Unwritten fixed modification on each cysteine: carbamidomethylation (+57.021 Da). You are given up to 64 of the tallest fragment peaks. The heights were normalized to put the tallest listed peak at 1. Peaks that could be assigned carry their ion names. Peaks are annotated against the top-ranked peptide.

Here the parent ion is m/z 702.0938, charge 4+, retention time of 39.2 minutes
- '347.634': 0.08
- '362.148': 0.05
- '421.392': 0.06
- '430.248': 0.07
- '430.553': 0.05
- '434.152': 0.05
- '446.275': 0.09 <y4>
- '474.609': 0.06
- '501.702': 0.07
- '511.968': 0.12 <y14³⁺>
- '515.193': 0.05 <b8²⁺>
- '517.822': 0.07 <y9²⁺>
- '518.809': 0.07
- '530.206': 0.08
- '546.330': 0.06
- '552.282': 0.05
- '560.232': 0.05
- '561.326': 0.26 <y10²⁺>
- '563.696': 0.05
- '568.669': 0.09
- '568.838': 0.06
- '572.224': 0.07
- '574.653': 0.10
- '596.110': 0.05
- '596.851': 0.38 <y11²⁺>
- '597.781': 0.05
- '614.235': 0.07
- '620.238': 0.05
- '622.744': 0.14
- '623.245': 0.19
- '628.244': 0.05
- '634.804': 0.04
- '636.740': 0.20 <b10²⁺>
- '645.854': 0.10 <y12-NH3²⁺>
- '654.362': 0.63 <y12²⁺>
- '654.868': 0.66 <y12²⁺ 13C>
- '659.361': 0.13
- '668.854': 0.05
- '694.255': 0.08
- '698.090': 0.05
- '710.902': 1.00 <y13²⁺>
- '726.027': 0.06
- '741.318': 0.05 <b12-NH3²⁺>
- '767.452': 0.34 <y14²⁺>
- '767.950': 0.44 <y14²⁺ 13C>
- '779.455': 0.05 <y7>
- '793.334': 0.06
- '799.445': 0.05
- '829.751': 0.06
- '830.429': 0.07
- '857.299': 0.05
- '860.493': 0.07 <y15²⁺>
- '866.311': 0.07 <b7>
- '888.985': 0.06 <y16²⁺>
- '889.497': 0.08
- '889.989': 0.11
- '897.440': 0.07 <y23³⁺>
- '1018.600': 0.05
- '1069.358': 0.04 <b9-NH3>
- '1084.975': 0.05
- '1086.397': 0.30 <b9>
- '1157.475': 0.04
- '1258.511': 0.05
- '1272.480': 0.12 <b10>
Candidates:
1) N(deam)GFDRCDYGWLLDASVRHPVTVAR (95%)
Modifications: deamidation on N1; Chemical formula: C123H185N37O37S; Calculated mass: 2804.3453 Da; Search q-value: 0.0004; Stretches of unproven order: G2-D7, V16-R17, H18-V20, T21-R24

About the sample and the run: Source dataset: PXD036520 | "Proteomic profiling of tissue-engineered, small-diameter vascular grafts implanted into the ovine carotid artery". Organism(s): Ovis aries. Proteomic profiling of biodegradable small-diameter tissue-engineered vascular grafts explanted from the sheep carotid artery after long-term implantation, to find molecular signatures of graft remodelling or failure. Grafts are compared with intact contralateral carotid arteries from the same animals. The proteins were cleaved with trypsin. What were the spectra measured on? timsTOF Pro.